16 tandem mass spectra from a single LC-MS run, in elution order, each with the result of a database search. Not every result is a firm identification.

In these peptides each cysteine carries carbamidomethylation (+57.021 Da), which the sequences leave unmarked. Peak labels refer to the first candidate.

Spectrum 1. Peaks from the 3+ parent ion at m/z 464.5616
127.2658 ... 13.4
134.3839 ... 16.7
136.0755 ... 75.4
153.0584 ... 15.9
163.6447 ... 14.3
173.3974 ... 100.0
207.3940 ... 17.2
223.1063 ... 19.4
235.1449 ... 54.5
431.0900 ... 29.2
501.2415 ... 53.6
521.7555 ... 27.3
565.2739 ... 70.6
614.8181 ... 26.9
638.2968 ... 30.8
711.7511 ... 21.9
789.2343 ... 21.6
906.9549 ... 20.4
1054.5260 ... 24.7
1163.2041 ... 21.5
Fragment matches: 501.2415 is y4 | 638.2968 is y5 | 521.7555 is y8(2+) | 565.2739 is y9(2+) | 235.1449 is a2 | 136.0755 is imm. Y
Best hit: YVSYLQHPNDR
Confidence: high, 99%
PTMs: none
Chemical formula: C62H90N18O19
Bonds covered: 4 of 10
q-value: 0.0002

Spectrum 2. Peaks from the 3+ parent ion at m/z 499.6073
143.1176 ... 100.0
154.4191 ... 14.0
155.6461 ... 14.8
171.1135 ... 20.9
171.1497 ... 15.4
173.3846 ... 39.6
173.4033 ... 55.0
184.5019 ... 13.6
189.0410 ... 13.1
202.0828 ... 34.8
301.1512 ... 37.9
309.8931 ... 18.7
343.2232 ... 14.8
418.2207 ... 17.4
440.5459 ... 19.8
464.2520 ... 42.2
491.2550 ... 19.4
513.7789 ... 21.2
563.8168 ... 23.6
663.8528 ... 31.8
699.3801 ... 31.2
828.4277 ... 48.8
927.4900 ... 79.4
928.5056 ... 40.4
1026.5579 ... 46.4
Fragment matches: 699.3801 is y6 | 828.4277 is y7 | 927.4900 is y8 | 464.2520 is y8(2+) | 1026.5579 is y9 | 513.7789 is y9(2+) | 663.8528 is y12(2+) | 171.1135 is b2 | 143.1176 is a2 | 202.0828 is SN internal | 301.1512 is SNV internal
Best hit: GISNVVVETNHTVK
Confidence: fairly high, 90%
PTMs: none
Chemical formula: C64H109N19O22
Bonds covered: 5 of 13
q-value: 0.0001

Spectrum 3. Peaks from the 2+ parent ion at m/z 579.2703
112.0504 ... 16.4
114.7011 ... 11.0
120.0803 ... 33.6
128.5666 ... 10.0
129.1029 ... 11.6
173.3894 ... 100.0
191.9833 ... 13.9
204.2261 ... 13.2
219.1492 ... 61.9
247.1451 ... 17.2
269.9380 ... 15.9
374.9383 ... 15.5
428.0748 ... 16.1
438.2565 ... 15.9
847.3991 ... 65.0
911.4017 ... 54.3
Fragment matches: 911.4017 is y9 | 247.1451 is b2 | 129.1029 is y1-H2O | 847.3991 is y9-CH4SO | 219.1492 is a2 | 120.0803 is imm. F
Best hit: FVGDM(+15.99)AAGVM(+15.99)K
Confidence: low, 60%

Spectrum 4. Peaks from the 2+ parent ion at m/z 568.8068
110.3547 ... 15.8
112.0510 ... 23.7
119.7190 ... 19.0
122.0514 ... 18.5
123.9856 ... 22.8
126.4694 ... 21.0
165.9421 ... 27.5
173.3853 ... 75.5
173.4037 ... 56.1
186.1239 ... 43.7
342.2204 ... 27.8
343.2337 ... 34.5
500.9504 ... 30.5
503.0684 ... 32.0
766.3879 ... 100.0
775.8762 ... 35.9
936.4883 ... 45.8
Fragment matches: 766.3879 is y8 | 936.4883 is y10
Best hit: LSGLSFGAAGTR
Confidence: low, 60%

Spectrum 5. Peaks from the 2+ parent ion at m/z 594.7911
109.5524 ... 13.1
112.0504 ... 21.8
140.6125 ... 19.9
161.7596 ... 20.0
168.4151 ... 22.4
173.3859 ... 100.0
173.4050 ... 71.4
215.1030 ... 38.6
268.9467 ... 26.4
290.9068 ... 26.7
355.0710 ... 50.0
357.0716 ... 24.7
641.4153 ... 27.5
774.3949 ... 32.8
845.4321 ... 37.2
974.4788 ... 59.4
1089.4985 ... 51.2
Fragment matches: 774.3949 is y6 | 845.4321 is y7 | 974.4788 is y8 | 1089.4985 is y9 | 215.1030 is b2
Best hit: VDEAEELLDR
Confidence: fairly high, 90%
PTMs: none
Chemical formula: C49H81N13O21
Bonds covered: 4 of 9
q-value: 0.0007

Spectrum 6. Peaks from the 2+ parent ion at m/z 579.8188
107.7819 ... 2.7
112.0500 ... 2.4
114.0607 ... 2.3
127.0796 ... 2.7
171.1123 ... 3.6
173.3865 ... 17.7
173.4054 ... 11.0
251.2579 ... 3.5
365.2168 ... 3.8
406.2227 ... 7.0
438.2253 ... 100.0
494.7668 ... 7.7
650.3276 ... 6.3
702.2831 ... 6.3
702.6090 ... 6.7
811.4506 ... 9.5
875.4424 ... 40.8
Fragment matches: 650.3276 is y5 | 875.4424 is y7 | 438.2253 is y7(2+) | 494.7668 is y8(2+) | 171.1123 is b2 | 406.2227 is y7-CH4SO(2+)
Best hit: LGLPQM(+15.99)IQSR
Confidence: fairly high, 90%
PTMs: oxidation on M6
Chemical formula: C49H87N15O15S
Bonds covered: 3 of 9
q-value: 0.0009

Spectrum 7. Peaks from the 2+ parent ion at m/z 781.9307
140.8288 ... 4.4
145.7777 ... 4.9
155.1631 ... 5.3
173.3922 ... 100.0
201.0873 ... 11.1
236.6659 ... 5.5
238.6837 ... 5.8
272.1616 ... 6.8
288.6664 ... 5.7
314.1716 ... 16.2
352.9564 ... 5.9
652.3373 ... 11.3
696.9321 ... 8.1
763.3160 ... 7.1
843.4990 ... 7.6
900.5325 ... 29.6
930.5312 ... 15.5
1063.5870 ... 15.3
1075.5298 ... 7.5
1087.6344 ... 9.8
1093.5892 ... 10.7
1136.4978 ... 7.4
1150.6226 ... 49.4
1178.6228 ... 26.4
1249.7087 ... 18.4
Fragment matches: 930.5312 is y8 | 1093.5892 is y9 | 1150.6226 is y10 | 1249.7087 is y11 | 201.0873 is b2 | 314.1716 is b3 | 1075.5298 is b10
Best hit: AEIVGYTNNLSLIR
Confidence: fairly high, 90%
PTMs: none
Chemical formula: C69H115N19O22
Bonds covered: 6 of 13
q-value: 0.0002

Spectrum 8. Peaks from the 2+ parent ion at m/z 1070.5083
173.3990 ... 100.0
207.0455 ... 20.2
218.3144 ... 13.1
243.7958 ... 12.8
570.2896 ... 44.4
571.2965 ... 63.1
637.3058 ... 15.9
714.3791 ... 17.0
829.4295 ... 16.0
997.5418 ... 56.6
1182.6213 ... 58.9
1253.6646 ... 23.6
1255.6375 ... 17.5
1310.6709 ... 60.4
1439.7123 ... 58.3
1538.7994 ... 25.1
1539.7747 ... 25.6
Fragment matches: 714.3791 is y6 | 997.5418 is y9 | 1182.6213 is y12 | 1253.6646 is y13 | 1310.6709 is y14 | 1439.7123 is y15 | 1538.7994 is y16 | 637.3058 is b6-CH4SO
Best hit: YGYAM(+15.99)VEGAGGAPSVFSYGLK
Confidence: fairly high, 90%
PTMs: oxidation on M5
Chemical formula: C98H142N22O30S
Bonds covered: 7 of 20
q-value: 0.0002

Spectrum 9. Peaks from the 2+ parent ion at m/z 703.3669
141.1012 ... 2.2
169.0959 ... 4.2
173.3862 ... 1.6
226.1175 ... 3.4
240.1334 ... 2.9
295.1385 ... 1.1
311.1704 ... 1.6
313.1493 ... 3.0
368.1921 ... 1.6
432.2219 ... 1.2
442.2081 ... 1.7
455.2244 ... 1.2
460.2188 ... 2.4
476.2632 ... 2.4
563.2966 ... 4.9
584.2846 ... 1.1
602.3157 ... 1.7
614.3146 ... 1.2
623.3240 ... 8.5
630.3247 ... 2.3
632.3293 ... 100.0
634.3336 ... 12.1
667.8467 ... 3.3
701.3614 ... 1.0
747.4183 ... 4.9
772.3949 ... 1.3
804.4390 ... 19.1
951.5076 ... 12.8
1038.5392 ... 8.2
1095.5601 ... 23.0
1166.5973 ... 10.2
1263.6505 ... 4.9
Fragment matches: 476.2632 is y4 | 563.2966 is y5 | 634.3336 is y6 | 747.4183 is y7 | 804.4390 is y8 | 951.5076 is y9 | 1038.5392 is y10 | 1095.5601 is y11 | 1166.5973 is y12 | 1263.6505 is y13 | 632.3293 is y13(2+) | 667.8467 is y14(2+) | 240.1334 is b3 | 311.1704 is b4 | 368.1921 is b5 | 455.2244 is b6 | 772.3949 is b9 | 623.3240 is y13-H2O(2+) | 584.2846 is b7-H2O | 141.1012 is AP-CO internal | 169.0959 is AP internal | 226.1175 is PAG internal | 313.1493 is PAGS internal | 460.2188 is PAGSF internal
Best hit: AAPAGSFGIASGMLR
Confidence: high, 99%
PTMs: none
Chemical formula: C61H100N18O18S
Bonds covered: 11 of 14
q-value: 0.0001

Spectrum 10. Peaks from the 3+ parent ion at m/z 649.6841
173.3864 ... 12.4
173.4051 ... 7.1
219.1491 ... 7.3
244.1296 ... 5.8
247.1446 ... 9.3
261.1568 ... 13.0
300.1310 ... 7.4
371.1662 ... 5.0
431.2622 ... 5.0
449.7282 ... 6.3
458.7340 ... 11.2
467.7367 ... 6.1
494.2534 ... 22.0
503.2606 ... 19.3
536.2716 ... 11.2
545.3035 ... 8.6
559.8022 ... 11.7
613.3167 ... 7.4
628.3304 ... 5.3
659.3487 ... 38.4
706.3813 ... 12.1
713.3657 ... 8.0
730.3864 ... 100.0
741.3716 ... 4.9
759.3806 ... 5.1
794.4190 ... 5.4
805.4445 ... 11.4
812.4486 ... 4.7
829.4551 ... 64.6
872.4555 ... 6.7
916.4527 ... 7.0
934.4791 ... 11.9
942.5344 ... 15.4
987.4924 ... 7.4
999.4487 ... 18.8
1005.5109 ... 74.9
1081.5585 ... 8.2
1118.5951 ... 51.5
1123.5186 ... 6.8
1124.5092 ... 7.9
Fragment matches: 261.1568 is y2 | 431.2622 is y4 | 545.3035 is y5 | 659.3487 is y6 | 730.3864 is y7 | 829.4551 is y8 | 942.5344 is y9 | 247.1446 is b2 | 934.4791 is b8 | 467.7367 is b8(2+) | 1005.5109 is b9 | 503.2606 is b9(2+) | 1118.5951 is b10 | 559.8022 is b10(2+) | 794.4190 is b15(2+) | 244.1296 is y2-NH3 | 713.3657 is y7-NH3 | 458.7340 is b8-H2O(2+) | 987.4924 is b9-H2O | 494.2534 is b9-H2O(2+) | 219.1491 is a2 | 300.1310 is ANN internal | 371.1662 is ANNA internal | 613.3167 is PETTAL internal
Best hit: VFMKPETTALVANNAVNK
Confidence: high, 99%
PTMs: none
Chemical formula: C86H143N23O26S
Bonds covered: 10 of 17
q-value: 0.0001

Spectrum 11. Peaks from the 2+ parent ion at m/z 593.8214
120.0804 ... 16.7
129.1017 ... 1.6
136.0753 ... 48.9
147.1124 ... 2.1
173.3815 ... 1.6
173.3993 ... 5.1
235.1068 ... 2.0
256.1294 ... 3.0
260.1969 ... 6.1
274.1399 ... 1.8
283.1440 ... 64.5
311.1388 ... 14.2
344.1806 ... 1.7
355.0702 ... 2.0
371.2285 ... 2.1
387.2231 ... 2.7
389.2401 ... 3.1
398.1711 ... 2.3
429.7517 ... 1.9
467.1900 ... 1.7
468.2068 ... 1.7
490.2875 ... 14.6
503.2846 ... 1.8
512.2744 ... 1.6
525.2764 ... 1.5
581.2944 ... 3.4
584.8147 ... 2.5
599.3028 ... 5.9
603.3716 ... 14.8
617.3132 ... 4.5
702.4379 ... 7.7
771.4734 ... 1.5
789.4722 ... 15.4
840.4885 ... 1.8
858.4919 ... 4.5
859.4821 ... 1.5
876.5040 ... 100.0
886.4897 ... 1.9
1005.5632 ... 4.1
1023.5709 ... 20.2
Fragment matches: 147.1124 is y1 | 260.1969 is y2 | 389.2401 is y3 | 490.2875 is y4 | 603.3716 is y5 | 702.4379 is y6 | 789.4722 is y7 | 876.5040 is y8 | 1023.5709 is y9 | 311.1388 is b2 | 398.1711 is b3 | 129.1017 is y1-H2O | 371.2285 is y3-H2O | 858.4919 is y8-H2O | 859.4821 is y8-NH3 | 429.7517 is y8-H2O(2+) | 1005.5632 is y9-H2O | 503.2846 is y9-H2O(2+) | 467.1900 is b4-H2O | 283.1440 is a2 | 584.8147 is precursor-H2O(2+) | 235.1068 is FS internal | 256.1294 is SSV-H2O internal | 274.1399 is SSV internal | 344.1806 is ITE internal | 387.2231 is SSVI internal | 120.0804 is imm. F | 136.0753 is imm. Y
Best hit: YFSSVITELK
Confidence: high, 99%
PTMs: none
Chemical formula: C56H87N11O17
Bonds covered: 9 of 9
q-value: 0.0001

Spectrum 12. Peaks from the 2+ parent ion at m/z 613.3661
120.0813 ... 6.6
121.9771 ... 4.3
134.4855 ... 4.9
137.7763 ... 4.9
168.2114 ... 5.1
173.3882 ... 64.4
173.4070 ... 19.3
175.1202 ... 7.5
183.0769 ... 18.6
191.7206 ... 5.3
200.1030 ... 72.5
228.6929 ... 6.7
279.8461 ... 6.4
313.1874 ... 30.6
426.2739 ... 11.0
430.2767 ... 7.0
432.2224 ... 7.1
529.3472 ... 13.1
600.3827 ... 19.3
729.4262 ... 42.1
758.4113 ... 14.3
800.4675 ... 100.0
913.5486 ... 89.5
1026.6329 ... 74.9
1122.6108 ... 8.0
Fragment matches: 175.1202 is y1 | 430.2767 is y4 | 529.3472 is y5 | 600.3827 is y6 | 729.4262 is y7 | 800.4675 is y8 | 913.5486 is y9 | 1026.6329 is y10 | 200.1030 is b2 | 313.1874 is b3 | 426.2739 is b4 | 183.0769 is b2-NH3
Best hit: AQILAEAVALAR
Confidence: high, 99%
PTMs: none
Chemical formula: C54H96N16O16
Bonds covered: 8 of 11
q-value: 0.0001

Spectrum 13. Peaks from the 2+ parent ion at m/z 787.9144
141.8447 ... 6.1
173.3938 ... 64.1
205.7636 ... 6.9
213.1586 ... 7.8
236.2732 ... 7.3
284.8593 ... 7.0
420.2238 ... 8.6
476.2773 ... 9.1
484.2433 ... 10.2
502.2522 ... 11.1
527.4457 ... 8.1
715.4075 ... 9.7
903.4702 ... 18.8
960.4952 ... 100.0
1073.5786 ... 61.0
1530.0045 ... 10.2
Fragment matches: 715.4075 is y7 | 903.4702 is y9 | 960.4952 is y10 | 1073.5786 is y11 | 502.2522 is b5 | 484.2433 is b5-H2O
Best hit: VDSSLIGGMVAVVGDR
Confidence: fairly high, 90%
PTMs: none
Chemical formula: C66H115N19O23S
Bonds covered: 4 of 15
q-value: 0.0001

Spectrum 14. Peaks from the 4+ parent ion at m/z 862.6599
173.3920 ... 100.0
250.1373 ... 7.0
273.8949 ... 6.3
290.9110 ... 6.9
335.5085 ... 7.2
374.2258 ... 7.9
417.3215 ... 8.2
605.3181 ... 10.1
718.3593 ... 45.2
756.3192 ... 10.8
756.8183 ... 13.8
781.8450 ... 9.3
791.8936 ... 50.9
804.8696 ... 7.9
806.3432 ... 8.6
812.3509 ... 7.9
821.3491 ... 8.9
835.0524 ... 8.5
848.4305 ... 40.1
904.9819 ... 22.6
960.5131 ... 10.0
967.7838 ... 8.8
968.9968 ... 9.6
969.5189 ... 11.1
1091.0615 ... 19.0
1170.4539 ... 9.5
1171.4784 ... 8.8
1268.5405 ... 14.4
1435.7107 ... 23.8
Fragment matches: 605.3181 is y10(2+) | 1435.7107 is y12 | 718.3593 is y12(2+) | 791.8936 is y13(2+) | 848.4305 is y14(2+) | 904.9819 is y15(2+) | 968.9968 is y16(2+) | 1268.5405 is b12 | 756.3192 is b14(2+) | 756.8183 is b14(2+) iso1
Best hit: SFDGHGNYSFGVNEQLIFPEIDYDKIDATR
Confidence: low, 60%

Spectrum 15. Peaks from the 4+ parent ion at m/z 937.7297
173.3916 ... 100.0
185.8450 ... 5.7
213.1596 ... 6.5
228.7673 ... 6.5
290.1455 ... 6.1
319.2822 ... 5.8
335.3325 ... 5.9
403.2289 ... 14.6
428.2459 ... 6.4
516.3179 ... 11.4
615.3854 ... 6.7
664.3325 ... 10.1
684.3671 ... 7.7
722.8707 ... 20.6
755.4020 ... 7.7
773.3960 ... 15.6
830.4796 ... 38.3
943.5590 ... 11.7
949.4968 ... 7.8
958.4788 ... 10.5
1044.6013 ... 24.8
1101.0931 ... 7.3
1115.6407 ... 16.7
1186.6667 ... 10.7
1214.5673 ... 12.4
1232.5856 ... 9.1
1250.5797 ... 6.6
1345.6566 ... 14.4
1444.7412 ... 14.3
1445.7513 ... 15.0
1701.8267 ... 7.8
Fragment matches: 290.1455 is y2 | 403.2289 is y3 | 516.3179 is y4 | 615.3854 is y5 | 830.4796 is y7 | 943.5590 is y8 | 1044.6013 is y9 | 1115.6407 is y10 | 1186.6667 is y11 | 958.4788 is y18(2+) | 213.1596 is b2 | 684.3671 is b7 | 755.4020 is b8 | 1232.5856 is b13 | 1345.6566 is b14 | 1444.7412 is b15 | 949.4968 is y18-H2O(2+) | 1214.5673 is b13-H2O | 1701.8267 is b18-H2O | 1445.7513 is b15 iso1
Best hit: LVESPGTAFGDASIVTSSIGANTQEEAATLSQVLLDR
Confidence: fairly high, 90%
PTMs: none
Chemical formula: C160H263N43O60
Bonds covered: 16 of 36
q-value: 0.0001

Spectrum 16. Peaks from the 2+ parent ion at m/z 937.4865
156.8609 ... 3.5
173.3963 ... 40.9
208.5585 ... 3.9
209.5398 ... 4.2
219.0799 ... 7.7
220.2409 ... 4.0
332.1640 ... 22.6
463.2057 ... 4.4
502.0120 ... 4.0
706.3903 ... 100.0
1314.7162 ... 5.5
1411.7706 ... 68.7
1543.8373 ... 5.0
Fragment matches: 1314.7162 is y12 | 1411.7706 is y13 | 706.3903 is y13(2+) | 219.0799 is b2 | 332.1640 is b3 | 463.2057 is b4
Best hit: SMLMPPIEVLLEETGSK
Confidence: fairly high, 90%
PTMs: none
Chemical formula: C82H140N18O27S2
Bonds covered: 4 of 16
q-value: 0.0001

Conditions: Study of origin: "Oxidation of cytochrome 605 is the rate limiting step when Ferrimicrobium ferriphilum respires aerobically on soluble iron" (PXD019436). Sample organism: Ferrimicrobium acidiphilum DSM 19497. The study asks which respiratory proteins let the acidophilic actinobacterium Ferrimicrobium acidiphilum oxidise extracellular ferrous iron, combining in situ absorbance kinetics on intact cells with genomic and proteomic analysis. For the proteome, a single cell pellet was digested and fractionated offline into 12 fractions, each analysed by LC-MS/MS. Experimental condition: run type: fraction series; strain: DSM 19497; material: cells; fraction: basic reverse phase fraction 12. Protein digestion was performed with trypsin. Acquisition details: instrument Orbitrap Fusion, fragmentation HCD.